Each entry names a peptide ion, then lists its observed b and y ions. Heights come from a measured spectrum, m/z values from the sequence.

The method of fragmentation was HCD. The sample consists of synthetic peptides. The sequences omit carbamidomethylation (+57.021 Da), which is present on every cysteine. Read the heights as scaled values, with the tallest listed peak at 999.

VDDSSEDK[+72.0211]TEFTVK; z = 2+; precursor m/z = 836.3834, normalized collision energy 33
147.11 525 y1
215.10 764 b2
246.18 368 y2
330.13 723 b3
347.23 644 y3
417.16 149 b4
494.30 722 y4
623.34 536 y5
724.39 918 y6
748.26 58 b7
924.50 536 y7
1039.53 999 y8
1168.57 661 y9
1255.61 706 y10
1342.64 382 y11
1457.66 344 y12
1572.69 180 y13

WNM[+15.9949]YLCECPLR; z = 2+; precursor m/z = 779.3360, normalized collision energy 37
175.12 250 y1
288.20 20 y2
301.13 260 b2
385.26 300 y3
448.16 120 b3
545.29 380 y4
629.27 10 y9++
674.33 250 y5
834.36 999 y6
947.44 729 y7
1110.51 579 y8
1257.54 50 y9
1371.59 20 y10

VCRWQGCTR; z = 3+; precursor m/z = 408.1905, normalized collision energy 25
175.12 10 y1
260.11 10 b2
276.17 10 y2
416.21 10 b3
436.20 20 y3
482.23 170 y7++
493.22 130 y4
562.25 999 y8++
602.29 20 b4
621.28 20 y5
807.36 10 y6

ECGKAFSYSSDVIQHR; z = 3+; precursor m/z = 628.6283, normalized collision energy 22
175.12 182 y1
277.16 182 y4++
290.08 227 b2
312.18 272 y2
326.70 272 y5++
384.21 136 y6++
427.73 363 y7++
440.24 590 y3
471.24 272 y8++
515.72 45 b9++
552.78 182 y9++
553.32 863 y4
596.29 227 y10++
616.75 636 b11++
652.39 363 y5
666.28 363 b12++
669.83 227 y11++
705.34 500 y12++
767.42 318 y6
780.33 45 b7
797.90 999 y14++
854.45 409 y7
855.38 136 b15++
941.48 227 y8
943.40 136 b8
1030.43 45 b9
1232.49 227 b11

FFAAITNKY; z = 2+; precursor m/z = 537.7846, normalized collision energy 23
182.08 60 y1
295.14 470 b2
310.18 30 y2
366.18 250 b3
390.72 20 y7++
424.22 50 y3
437.22 150 b4
447.25 20 b8++
464.25 30 y8++
525.27 240 y4
550.30 80 b5
638.35 250 y5
651.35 20 b6
709.39 310 y6
780.43 999 y7
893.49 40 b8
927.49 110 y8

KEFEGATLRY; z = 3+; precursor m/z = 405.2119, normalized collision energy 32
182.08 999 y1
258.14 130 b2
338.18 400 y2
405.21 689 b3
451.27 749 y3
552.31 809 y4
591.28 220 b5
623.35 130 y5
680.37 130 y6

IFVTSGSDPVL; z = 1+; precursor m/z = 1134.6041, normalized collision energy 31
231.17 100 y2
261.16 999 b2
328.22 929 y3
360.23 310 b3
461.28 270 b4
548.31 80 b5
587.30 110 y6
674.34 110 y7
775.38 90 y8
807.39 290 b8
904.44 70 b9
1003.51 80 b10

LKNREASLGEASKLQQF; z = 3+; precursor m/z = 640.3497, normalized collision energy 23
166.09 250 y1
294.14 125 y2
456.77 624 b8++
485.28 250 b9++
549.80 624 b10++
585.32 999 b11++
628.83 125 b12++
639.84 125 y12++
750.41 250 y6
813.45 375 b15++
821.45 250 y7
839.43 125 y15++
877.48 250 b16++
1007.52 250 y9

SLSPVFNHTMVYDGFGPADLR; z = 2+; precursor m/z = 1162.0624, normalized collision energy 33
175.12 318 y1
201.12 122 b2
288.16 44 b3
288.20 999 y2
385.21 68 b4
484.28 43 b5
628.34 116 y6
775.41 33 y7
832.43 739 y8
882.45 87 b8
947.46 169 y9
983.49 57 b9
1018.49 133 y18++
1062.00 69 y19++
1110.52 311 y10
1209.59 197 y11
1340.63 299 y12
1441.68 313 y13
1578.74 170 y14
1692.78 127 y15
1839.85 57 y16

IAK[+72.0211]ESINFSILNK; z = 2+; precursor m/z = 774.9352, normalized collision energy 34
147.11 881 y1
185.13 410 b2
261.16 714 y2
374.24 669 y3
385.24 768 b3
487.32 297 y4
574.36 301 y5
721.42 213 y6
835.47 397 y7
1035.58 674 y9
1164.63 999 y10

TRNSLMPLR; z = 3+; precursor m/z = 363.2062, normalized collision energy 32
175.12 490 y1
193.13 120 y3++
230.12 40 b4++
258.16 50 b2
288.20 140 y2
372.20 90 b3
385.26 999 y3
459.23 529 b4
516.30 260 y4
572.32 390 b5
703.36 20 b6

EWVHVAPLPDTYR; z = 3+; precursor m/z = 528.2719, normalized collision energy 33
175.12 311 y1
316.13 26 b2
326.16 282 y5++
338.18 58 y2
410.21 36 b7++
439.23 308 y3
515.28 21 b9++
552.26 115 b4
554.26 342 y4
651.31 999 y5
722.36 304 b6
764.39 42 y6
861.45 78 y7
932.48 36 y8
932.50 36 b8